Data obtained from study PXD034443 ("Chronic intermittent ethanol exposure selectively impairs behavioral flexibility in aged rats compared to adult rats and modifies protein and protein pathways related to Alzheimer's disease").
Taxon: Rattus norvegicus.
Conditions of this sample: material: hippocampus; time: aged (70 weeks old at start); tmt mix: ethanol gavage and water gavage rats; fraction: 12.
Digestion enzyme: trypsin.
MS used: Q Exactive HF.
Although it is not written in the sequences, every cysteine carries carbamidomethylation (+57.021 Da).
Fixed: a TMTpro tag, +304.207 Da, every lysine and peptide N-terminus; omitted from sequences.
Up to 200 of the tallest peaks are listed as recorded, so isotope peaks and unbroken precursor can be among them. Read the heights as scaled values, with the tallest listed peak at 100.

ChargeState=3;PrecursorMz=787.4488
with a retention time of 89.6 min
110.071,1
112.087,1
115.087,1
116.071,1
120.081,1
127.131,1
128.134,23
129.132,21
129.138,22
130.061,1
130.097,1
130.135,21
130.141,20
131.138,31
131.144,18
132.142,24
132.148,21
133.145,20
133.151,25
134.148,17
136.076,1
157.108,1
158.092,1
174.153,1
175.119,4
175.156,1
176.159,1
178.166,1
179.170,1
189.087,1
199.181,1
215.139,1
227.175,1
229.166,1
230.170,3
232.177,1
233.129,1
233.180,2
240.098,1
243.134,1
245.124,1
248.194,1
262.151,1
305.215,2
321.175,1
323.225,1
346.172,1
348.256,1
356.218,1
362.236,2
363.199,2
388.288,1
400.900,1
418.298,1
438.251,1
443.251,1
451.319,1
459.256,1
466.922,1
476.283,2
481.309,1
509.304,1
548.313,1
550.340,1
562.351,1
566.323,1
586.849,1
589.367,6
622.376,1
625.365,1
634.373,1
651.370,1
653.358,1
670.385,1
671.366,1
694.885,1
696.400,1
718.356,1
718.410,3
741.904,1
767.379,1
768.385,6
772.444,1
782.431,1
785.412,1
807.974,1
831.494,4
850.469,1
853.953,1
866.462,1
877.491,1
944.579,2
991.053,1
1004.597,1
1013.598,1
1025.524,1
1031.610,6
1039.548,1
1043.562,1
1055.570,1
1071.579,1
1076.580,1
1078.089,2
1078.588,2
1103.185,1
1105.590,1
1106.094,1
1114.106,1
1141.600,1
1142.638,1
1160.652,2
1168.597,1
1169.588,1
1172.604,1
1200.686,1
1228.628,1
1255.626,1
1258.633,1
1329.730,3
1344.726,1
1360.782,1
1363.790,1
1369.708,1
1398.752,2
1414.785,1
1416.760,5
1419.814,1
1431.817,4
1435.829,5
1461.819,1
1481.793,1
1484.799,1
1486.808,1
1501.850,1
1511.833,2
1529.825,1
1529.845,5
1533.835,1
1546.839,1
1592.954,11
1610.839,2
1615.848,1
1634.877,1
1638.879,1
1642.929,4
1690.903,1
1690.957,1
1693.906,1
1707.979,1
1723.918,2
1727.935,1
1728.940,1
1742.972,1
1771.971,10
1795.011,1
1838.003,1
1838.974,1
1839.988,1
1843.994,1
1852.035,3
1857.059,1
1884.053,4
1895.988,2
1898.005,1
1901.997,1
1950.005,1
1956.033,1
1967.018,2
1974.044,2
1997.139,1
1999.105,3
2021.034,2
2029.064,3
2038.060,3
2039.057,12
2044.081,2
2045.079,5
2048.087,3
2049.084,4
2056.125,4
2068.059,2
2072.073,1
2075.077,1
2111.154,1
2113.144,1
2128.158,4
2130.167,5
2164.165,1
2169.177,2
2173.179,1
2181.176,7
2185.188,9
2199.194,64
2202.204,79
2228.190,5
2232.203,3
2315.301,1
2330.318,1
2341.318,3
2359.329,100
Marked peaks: R-NH3 immonium at 112.087, F immonium at 120.081, tag reporter at 127.131, tag reporter at 128.134, tag reporter at 129.132, tag reporter at 129.138, tag reporter at 130.135, tag reporter at 130.141, tag reporter at 131.138, tag reporter at 131.144, tag reporter at 132.142, tag reporter at 132.148, tag reporter at 133.145, tag reporter at 133.151, tag reporter at 134.148, y1-H2O at 157.108, y1-NH3 at 158.092, y1 at 175.119, y2-NH3 at 245.124, y2 at 262.151, cleaved tag at 305.215, y3-NH3 at 346.172, int. ILE at 356.218, b1 at 362.236, y3 at 363.199, int. ESIL at 443.251, y4-NH3 at 459.256, y4 at 476.283, a2 at 481.309, b2 at 509.304, b3-H2O at 548.313, b3 at 566.323, y5 at 589.367, a4 at 625.365, b4 at 653.358, y6 at 718.410, b5 at 768.385, y7 at 831.494, b11-H2O++ at 877.491, y8 at 944.579, b13-NH3++ at 991.053, y9-H2O at 1013.598, y9 at 1031.610, y10-H2O at 1142.638, y10 at 1160.652, b6 at 1200.686, b7 at 1329.730, b8-H2O at 1398.752, b8 at 1416.760, a9 at 1501.850, b9-H2O at 1511.833, b9 at 1529.845, y11 at 1592.954, b10 at 1642.929, y12-NH3 at 1690.957, y12 at 1707.979, b11 at 1771.971, y13 at 1795.011, y14 at 1852.035, y15 at 1999.105, b15-NH3 at 2169.177
Leading candidate: GFGSDKESILELITSR
Reliability: 99%
PTMs: only the fixed ones; Formula: C92[13C]14H176N22[15N]4O33; Precursor error: +0.1 ppm; Explained intensity: 48%; Precursor neutral mass: 2359.325 Da; Residues the ladder does not order: none